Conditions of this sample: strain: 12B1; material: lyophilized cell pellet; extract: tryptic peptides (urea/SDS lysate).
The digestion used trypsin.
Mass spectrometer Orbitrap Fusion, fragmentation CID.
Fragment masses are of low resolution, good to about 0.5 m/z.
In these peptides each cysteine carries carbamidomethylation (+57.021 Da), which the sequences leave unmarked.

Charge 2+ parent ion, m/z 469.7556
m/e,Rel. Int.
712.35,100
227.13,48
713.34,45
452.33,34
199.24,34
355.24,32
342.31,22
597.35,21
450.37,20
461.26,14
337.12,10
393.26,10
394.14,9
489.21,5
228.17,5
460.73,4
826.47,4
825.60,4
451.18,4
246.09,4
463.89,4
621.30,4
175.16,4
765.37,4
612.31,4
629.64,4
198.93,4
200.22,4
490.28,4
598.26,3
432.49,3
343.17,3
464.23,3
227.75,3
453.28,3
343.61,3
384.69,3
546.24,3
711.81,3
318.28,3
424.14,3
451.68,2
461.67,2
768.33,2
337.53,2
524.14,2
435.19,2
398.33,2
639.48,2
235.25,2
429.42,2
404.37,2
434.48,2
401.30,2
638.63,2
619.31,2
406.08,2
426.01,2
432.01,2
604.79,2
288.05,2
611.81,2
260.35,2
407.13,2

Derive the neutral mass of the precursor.
937.497 Da, from (m/z − 1.00728) × 2.

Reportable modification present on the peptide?
No, none.

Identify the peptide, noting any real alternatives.
LLDFGFAR
Probability: 0.99
Could also be: none close

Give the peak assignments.
* 175.16 = y1
* 199.24 = a2
* 227.13 = b2
* 246.09 = y2
* 342.31 = b3
* 393.26 = y3
* 450.37 = y4
* 451.18 = y4 13C
* 489.21 = b4
* 546.24 = b5
* 597.35 = y5
* 598.26 = y5 13C
* 712.35 = y6
* 713.34 = y6 13C
* 825.60 = y7

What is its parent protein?
IQ motif and ubiquitin-like domain-containing protein (AB1Y20_012192, A0AB34INP4), residues 378 to 385.